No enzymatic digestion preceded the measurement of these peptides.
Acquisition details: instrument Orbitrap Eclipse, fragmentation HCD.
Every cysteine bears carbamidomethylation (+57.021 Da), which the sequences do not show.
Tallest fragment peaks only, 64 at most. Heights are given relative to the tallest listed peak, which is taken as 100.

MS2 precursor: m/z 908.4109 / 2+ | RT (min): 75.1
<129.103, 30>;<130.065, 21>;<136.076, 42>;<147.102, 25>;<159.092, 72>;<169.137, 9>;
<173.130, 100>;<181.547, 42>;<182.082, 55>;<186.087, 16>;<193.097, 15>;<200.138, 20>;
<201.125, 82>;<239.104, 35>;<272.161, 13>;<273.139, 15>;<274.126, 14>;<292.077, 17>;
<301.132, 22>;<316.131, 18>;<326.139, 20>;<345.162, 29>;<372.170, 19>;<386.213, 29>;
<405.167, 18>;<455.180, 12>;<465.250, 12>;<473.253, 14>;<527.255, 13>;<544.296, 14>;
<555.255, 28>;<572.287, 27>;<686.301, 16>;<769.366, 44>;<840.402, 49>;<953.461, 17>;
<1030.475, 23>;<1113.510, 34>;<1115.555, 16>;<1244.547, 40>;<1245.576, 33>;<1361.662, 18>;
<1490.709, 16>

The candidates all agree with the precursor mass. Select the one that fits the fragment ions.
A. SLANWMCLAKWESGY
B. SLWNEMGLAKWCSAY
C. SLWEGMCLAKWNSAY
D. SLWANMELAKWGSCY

Answer: A (SLANWMCLAKWESGY). Matched b and y ions stand at 14 for A, 2 for B, 2 for C and 5 for D.

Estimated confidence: 99%
Labelled peaks:
136.076,imm. Y
159.092,imm. W
173.130,a2
182.082,y1
201.125,b2
239.104,y2
272.161,b3
274.126,CL internal
301.132,NW internal
316.131,WE internal
326.139,y3
345.162,CLA internal
372.170,ANW internal
386.213,b4
405.167,MCL internal
455.180,y4
555.255,b5-NH3
572.287,b5
686.301,b6-NH3
769.366,y6
840.402,y7
953.461,y8
1030.475,b9-NH3
1113.510,y9
1244.547,y10
1361.662,b11
1490.709,b12